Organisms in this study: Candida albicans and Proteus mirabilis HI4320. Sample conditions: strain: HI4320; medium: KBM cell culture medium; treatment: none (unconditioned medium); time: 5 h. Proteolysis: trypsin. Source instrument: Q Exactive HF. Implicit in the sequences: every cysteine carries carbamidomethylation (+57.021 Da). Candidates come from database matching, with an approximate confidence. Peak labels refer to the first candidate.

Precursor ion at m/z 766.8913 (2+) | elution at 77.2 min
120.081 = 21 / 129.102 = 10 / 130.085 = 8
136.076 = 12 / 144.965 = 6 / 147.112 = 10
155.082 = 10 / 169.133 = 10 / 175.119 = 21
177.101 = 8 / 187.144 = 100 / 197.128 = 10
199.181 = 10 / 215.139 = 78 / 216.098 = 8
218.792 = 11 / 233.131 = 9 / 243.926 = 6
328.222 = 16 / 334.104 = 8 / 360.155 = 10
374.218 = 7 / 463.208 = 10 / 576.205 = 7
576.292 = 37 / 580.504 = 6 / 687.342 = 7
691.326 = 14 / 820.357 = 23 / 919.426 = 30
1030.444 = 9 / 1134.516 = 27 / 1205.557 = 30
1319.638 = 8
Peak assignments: 187.144 a2, 215.139 b2, 576.292 y4, 919.426 y7, 1205.557 y10, 1134.516 y9, 820.357 y6, 175.119 y1, 328.222 b3, 691.326 y5, 197.128 b2-H2O, 463.208 y3, 216.098 int. SQ
Putative IDs:
- TLIASQVEDLCQR, probability 99%
Formula: C63H109N19O23S | Calculated mass: 1531.7664 Da | Error: +1.0 ppm | Share of listed intensity explained: 68% | Cleavages seen: 9 of 12 | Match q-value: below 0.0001 | Species: Proteus mirabilis